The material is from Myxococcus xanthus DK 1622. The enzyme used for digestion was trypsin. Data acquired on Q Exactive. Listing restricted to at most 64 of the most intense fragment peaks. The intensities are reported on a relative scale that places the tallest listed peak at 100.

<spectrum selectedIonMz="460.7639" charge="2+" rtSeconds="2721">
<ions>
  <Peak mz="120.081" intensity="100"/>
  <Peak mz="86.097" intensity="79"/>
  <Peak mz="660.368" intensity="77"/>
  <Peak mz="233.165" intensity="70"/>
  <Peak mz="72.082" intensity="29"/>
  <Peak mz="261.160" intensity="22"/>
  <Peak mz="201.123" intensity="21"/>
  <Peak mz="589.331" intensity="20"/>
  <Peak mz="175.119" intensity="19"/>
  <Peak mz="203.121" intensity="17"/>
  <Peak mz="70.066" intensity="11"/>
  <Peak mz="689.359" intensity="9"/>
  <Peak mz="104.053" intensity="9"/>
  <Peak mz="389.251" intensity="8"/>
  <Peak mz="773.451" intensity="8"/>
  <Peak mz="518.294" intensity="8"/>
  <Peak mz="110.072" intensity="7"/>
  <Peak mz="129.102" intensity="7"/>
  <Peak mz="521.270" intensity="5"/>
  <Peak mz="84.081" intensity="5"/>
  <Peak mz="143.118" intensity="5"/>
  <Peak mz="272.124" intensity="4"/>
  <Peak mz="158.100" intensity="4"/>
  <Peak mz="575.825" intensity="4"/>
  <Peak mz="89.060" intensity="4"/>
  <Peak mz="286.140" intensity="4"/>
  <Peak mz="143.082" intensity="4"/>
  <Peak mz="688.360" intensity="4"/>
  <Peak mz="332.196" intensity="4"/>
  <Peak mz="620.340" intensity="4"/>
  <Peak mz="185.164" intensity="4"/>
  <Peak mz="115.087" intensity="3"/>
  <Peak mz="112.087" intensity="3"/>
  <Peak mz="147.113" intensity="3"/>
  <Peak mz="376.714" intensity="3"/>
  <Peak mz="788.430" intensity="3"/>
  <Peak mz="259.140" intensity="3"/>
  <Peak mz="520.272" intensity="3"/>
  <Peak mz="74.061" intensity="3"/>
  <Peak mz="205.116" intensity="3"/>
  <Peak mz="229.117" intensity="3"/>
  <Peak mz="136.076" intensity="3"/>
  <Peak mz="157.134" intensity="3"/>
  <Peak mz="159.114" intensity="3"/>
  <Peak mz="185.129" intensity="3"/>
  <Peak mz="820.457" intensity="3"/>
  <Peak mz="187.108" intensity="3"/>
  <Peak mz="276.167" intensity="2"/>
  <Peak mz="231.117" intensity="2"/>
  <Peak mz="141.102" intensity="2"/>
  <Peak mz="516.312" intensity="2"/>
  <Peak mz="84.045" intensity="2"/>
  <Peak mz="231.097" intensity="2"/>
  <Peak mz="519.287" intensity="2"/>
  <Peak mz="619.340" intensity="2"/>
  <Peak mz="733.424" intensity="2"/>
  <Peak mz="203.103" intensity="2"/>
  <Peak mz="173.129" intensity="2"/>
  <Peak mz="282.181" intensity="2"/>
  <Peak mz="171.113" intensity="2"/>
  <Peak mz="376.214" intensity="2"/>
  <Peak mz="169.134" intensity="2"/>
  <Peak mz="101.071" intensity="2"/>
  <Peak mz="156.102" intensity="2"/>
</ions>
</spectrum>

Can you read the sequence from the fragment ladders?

The neutral mass is 919.513 Da for the 2+ precursor at m/z 460.7639.

y series | from C-terminus | start H2O + H+ (19.018):
y1 175.119: +156.101 = R
y2 276.167: +101.048 = T
y3 389.251: +113.084 = L/I
y4 518.294: +129.043 = E
y5 589.331: +71.037 = A
y6 660.368: +71.037 = A
y7 773.451: +113.083 = L/I
Beyond the last y ion, up to the whole peptide (MH+): 147.07 = F

b ladder from the N-terminus, baseline proton = 1.007:
b2 261.160: +260.153 = tentatively F + L/I, order unknown
b3 332.196: +71.036 = A

The peptide FLAAELTR is the match, with a theoretical mass of 919.513 Da. These steps cannot tell L from I.

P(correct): 99%
Fragment annotation:
mz,ion
120.081,Imm-F
86.097,Imm-L/I
660.368,y6+
233.165,a2+
261.160,b2+
589.331,y5+
175.119,y1+
389.251,y3+
773.451,y7+
518.294,y4+
272.124,int. AAE
143.082,int. AA
332.196,b3+
115.087,int. AA-CO
112.087,Imm-R-NH3
259.140,y2-NH3+
74.061,Imm-T
157.134,int. LA-CO
185.129,int. LA
276.167,y2+
84.045,Imm-E-H2O